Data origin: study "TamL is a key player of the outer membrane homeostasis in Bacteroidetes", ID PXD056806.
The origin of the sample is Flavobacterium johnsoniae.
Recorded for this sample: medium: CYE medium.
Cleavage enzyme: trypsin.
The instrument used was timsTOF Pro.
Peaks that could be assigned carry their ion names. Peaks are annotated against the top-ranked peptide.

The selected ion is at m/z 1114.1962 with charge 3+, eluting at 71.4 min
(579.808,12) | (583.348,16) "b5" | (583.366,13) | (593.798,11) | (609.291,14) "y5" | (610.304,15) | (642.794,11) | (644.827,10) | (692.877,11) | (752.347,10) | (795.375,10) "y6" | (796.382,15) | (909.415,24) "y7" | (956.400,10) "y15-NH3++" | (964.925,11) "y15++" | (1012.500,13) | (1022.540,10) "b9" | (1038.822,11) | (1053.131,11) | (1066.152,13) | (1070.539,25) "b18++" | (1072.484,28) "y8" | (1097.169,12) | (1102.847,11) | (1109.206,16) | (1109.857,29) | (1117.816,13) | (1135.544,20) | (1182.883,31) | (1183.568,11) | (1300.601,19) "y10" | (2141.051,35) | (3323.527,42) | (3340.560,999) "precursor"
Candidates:
* NINKLPNNNYNLYQSSYVEYNWSNNFK, probability 0.90
Chemical formula: C151H214N40O47 | Monoisotopic mass: 3339.5585 Da | Matched intensity: 76% | Bonds covered: 9 of 26 | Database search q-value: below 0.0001 | From protein: Porin (BKM63_10750, A0A1J7CKJ1) | Protein positions: 427-453 | Stretches of unproven order: N1-L5, P6-N9, Y10-L12, Y13-Y17, S23-K27